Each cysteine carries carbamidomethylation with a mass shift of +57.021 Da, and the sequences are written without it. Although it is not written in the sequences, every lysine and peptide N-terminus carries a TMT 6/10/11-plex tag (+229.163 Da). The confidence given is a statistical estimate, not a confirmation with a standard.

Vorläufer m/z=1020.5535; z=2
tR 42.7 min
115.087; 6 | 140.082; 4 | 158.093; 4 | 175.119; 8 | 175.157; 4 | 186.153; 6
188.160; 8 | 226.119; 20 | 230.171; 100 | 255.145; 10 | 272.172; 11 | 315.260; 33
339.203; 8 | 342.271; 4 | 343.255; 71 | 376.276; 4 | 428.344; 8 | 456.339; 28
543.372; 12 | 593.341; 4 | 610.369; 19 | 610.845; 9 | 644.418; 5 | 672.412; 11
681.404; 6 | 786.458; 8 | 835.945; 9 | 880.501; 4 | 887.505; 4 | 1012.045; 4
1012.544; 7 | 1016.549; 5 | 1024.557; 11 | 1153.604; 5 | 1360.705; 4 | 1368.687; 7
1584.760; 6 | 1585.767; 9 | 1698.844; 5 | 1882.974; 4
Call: LISENTEGSAQAPQLPR
ID confidence: secure
Mods: only the fixed ones
Molecular formula: C84[13C]4H147N24[15N]O30
Calculated monoisotopic mass: 2039.0850 Da
Error: +3.6 ppm
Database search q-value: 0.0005
Source protein: Mitogen-activated protein kinase kinase kinase kinase 5 (Map4k5, Q8BPM2)
Position in protein: 456-472
Species: Mus musculus
Precursor neutral mass: 2039.092 Da
Residues the ladder does not order: G8-S9, A10-Q11, P13-L15
Fragment annotation:
y_1-17	158.093
y_1	175.119
int PQ	226.119
whole tag	230.171
y_2-17	255.145
y_2	272.172
a_1	315.260
int PQL	339.203
b_1	343.255
a_2	428.344
b_2	456.339
b_3	543.372
y_5-17	593.341
y_5	610.369
a_4	644.418
b_4	672.412
y_6	681.404
b_5	786.458
y_8	880.501
b_6	887.505
parent-17^2	1012.045
parent-17^2 iso1	1012.544
b_7	1016.549
y_10	1024.557
y_11	1153.604
y_13	1368.687
y_15	1584.760
y_15 iso1	1585.767

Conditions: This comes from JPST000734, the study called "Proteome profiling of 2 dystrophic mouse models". The sample was obtained from Mus musculus. Sample details: strain: C57BL/6 background; material: tibialis anterior muscle; health: mixed: healthy and Duchenne muscular dystrophy models; multiplexed genotypes: wild type, mdx, mdx52 (3 mice each); fraction: IEF fraction 49. Proteins were proteolysed with trypsin. Instrument: Q Exactive; fragmentation: HCD.